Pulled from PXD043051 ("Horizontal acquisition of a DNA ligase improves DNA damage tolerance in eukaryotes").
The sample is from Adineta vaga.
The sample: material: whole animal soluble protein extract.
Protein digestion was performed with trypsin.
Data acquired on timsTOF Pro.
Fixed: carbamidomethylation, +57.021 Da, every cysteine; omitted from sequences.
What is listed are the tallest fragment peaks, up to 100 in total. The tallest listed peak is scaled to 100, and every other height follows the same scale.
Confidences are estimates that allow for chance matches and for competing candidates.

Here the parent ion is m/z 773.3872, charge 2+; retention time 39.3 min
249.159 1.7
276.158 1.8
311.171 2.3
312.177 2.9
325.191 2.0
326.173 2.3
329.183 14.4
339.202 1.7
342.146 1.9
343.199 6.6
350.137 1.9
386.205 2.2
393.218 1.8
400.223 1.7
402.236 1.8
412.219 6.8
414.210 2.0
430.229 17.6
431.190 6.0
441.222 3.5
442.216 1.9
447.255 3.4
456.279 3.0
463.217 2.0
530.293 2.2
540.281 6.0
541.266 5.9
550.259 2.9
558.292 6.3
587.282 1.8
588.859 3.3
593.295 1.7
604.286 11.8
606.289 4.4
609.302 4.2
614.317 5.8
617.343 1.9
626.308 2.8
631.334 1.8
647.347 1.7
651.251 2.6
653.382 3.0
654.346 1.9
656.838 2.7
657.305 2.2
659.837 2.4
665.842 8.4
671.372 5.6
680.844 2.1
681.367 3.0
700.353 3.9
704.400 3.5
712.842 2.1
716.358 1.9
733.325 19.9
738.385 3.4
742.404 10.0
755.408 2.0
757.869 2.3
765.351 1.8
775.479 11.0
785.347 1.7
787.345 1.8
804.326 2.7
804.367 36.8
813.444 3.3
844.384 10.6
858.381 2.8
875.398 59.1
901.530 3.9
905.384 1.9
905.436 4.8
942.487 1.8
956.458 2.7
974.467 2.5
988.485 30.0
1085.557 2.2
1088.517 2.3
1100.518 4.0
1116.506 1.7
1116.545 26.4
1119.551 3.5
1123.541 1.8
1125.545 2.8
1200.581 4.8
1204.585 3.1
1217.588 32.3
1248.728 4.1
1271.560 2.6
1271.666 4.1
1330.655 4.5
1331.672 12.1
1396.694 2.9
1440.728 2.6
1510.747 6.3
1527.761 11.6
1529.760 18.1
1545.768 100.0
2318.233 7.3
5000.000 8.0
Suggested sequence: SQITQIAAEYEHR, 0.99
Modifications: none | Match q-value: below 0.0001 | Precursor neutral mass: 1544.760 Da | Order not shown by the fragments: S1-Q2, H12-R13
Assignments: 311.171 = b3-H2O; 312.177 = y2; 329.183 = b3; 343.199 = int. QIT; 402.236 = a4; 412.219 = b4-H2O; 430.229 = b4; 441.222 = y3; 456.279 = int. ITQI; 530.293 = a5; 540.281 = b5-H2O; 541.266 = b5-NH3; 550.259 = y9-NH3^2+; 558.292 = b5; 604.286 = y4; 609.302 = y10^2+; 654.346 = b6-NH3; 656.838 = y11-H2O^2+; 665.842 = y11^2+; 671.372 = b6; 733.325 = y5; 742.404 = b7; 787.345 = y6-NH3; 804.367 = y6; 813.444 = b8; 858.381 = y7-NH3; 875.398 = y7; 942.487 = b9; 988.485 = y8; 1088.517 = b10-NH3; 1116.545 = y9; 1200.581 = y10-NH3; 1217.588 = y10; 1330.655 = y11; 1440.728 = y12-H2O; 1545.768 = precursor